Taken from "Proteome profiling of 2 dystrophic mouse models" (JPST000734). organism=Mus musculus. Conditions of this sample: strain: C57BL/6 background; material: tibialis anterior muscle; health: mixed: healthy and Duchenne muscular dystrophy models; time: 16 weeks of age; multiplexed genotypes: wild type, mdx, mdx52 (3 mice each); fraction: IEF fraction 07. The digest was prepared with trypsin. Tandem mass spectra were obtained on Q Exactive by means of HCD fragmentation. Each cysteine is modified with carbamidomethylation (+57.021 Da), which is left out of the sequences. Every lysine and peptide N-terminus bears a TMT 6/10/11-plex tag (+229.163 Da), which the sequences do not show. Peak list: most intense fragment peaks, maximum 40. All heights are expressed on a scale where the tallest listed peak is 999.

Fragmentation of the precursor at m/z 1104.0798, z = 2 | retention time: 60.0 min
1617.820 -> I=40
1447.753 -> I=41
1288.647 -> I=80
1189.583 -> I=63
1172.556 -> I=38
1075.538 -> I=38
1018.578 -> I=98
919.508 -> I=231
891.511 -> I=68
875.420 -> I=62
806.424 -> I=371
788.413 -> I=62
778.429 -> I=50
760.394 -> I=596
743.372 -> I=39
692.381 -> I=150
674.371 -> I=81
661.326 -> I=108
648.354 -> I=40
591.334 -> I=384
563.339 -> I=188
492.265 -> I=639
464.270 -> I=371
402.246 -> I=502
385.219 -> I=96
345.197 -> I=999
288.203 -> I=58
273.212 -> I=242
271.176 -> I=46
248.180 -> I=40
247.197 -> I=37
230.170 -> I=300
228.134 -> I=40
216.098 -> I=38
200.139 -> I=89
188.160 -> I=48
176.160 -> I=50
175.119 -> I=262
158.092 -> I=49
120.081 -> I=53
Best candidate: DFVTNLVNSLDVGSDNIR
Confidence in the match: firm, 99%
Modified residues: only the fixed ones
Precursor mass error: +0.8 ppm
Matched intensity: 93%
Bonds covered: 14 of 17
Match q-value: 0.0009
Species: Mus musculus
Measured neutral mass: 2206.145 Da
Annotated peaks: 175.119 (y1 +R), 288.203 (y2 +I), 402.246 (y3 +N), 661.326 (y6 +GSD), 760.394 (y7 +V), 875.420 (y8 +D), 1075.538 (y10 +SL), 1189.583 (y11 +N), 1288.647 (y12 +V), 345.197 (b1 +D), 492.265 (b2 +F), 591.334 (b3 +V), 692.381 (b4 +T), 806.424 (b5 +N), 919.508 (b6 +L), 1018.578 (b7 +V), 1447.753 (b11), 158.092 (y1-NH3), 271.176 (y2-NH3), 385.219 (y3-NH3), 743.372 (y7-NH3), 1172.556 (y11-NH3), 674.371 (b4-H2O), 788.413 (b5-H2O), 464.270 (a2), 563.339 (a3), 778.429 (a5), 891.511 (a6), 200.139 (internal NL-CO), 216.098 (internal TN), 228.134 (internal NL), 120.081 (imm(F)), 230.170 (whole tag)